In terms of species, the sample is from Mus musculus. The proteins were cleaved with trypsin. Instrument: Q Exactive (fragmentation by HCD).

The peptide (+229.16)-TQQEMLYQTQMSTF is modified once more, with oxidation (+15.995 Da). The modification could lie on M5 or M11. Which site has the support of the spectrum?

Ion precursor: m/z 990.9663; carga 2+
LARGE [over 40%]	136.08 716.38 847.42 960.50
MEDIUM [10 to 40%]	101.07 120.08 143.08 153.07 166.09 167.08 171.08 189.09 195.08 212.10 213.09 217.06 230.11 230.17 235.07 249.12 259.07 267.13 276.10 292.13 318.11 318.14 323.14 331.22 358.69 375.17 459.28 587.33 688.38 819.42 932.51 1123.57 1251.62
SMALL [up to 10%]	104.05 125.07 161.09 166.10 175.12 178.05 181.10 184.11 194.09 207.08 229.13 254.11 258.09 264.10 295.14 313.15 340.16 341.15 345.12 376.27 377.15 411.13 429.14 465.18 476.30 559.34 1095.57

Ion(s) b5 at 847.42, b6 at 960.50 and b7 at 1123.57: match for M11, no match for M5. M11 bears the modification, and the peptide is (+229.16)-TQQEMLYQTQM(+15.99)STF.

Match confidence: 99%
Peak annotations: Imm-Q at 101.07, Imm-M at 104.05, Imm-F at 120.08, Imm-Y at 136.08, ST-CO internal at 161.09, y1 at 166.09, ST-H2O internal at 171.08, ST internal at 189.09, M(+15.99)S-CO internal at 207.08, QT-H2O internal at 212.10, M(+15.99)S-H2O internal at 217.06, QT internal at 230.11, whole tag at 230.17, M(+15.99)S internal at 235.07, y2-H2O at 249.12, y2 at 267.13, QM(+15.99) internal at 276.10, YQ internal at 292.13, b1 at 331.22, TQM(+15.99) internal at 377.15, b2 at 459.28, a3 at 559.34, b3 at 587.33, a4 at 688.38, b4 at 716.38, a5 at 819.42, b5 at 847.42, a6 at 932.51, b6 at 960.50, a7 at 1095.57, b7 at 1123.57, b8 at 1251.62